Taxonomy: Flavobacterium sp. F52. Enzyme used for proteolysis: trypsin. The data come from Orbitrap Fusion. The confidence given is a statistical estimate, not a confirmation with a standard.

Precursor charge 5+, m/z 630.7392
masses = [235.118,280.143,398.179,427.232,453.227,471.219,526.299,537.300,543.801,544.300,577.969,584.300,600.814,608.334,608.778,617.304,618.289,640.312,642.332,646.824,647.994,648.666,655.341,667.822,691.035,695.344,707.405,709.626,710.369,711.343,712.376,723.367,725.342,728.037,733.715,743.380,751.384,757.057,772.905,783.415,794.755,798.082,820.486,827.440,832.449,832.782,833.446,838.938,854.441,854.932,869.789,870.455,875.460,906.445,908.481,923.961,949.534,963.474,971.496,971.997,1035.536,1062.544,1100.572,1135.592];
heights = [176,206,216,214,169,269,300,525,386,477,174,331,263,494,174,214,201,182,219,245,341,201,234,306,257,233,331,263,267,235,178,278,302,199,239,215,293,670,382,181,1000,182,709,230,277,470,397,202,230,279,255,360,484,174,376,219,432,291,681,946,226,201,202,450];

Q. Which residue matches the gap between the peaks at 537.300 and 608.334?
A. It works out to 71.034, which fits alanine (A) (residue mass 71.037).

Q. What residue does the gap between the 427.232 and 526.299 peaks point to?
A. They sit 99.067 apart, and that matches valine (V) (residue mass 99.068).

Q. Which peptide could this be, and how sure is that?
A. ALNQVEIIAQKPHYVGSTNHELVANYLK (0.99)

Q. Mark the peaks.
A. 235.12 (PH internal), 398.18 (PHY internal), 427.23 (b(4)), 471.22 (NQVE internal), 526.30 (b(5)), 537.30 (y(4)), 543.80 (y(9)++), 544.30 (y(9)++ M+1), 600.81 (y(10)++), 608.33 (y(5)), 642.33 (y(11)-H2O++), 647.99 (y(17)+++), 655.34 (b(6)), 707.41 (y(6)), 723.37 (y(13)++), 751.38 (b(7)-NH3), 757.06 (y(20)+++), 772.91 (y(14)++), 794.76 (y(21)+++), 820.49 (y(7)), 832.45 (y(22)+++), 832.78 (y(22)+++ M+1), 854.44 (y(15)++), 875.46 (y(23)+++), 908.48 (y(24)+++), 949.53 (y(8)), 971.50 (y(17)++), 972.00 (y(17)++ M+1), 1035.54 (y(18)++)